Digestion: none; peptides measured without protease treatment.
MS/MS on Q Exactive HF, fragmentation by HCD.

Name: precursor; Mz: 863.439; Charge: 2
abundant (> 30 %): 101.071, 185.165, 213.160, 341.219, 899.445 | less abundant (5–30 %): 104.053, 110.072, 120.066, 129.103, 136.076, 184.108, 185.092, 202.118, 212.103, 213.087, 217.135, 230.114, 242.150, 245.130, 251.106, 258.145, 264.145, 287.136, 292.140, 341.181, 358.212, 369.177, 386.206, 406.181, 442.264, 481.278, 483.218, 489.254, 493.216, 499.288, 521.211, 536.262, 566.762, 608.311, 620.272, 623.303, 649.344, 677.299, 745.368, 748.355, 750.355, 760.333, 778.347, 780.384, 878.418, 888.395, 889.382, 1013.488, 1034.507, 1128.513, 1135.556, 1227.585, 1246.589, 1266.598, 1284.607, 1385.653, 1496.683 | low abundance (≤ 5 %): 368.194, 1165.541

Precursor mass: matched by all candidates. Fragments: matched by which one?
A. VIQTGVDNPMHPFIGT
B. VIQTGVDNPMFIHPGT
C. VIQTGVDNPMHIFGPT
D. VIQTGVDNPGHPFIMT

Selected: D, VIQTGVDNPGHPFIMT. The counts of b and y ions that match are 11 for A, 11 for B, 11 for C and 14 for D.

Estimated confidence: almost certain
Fragment ions: 120.066: y1; 251.106: y2; 608.311: y5; 745.368: y6; 899.445: y8; 1013.488: y9; 1128.513: y10; 1227.585: y11; 1284.607: y12; 1385.653: y13; 213.160: b2; 341.219: b3; 442.264: b4; 499.288: b5; 1266.598: y12-H2O; 1496.683: y14-NH3; 748.355: y14-H2O²⁺; 481.278: b5-H2O; 185.165: a2; 184.108: NP-CO internal; 202.118: QT-CO internal; 212.103: NP internal; 217.135: PF-CO internal; 230.114: QT internal; 242.150: IQ internal; 245.130: PF internal; 258.145: TGV internal; 287.136: QTG internal; 292.140: PGH internal; 358.212: PFI internal; 386.206: QTGV internal; 406.181: NPGH internal; 489.254: PFIM internal; 536.262: PGHPF internal; 649.344: PGHPFI internal; 101.071: imm(Q); 104.053: imm(M); 110.072: imm(H)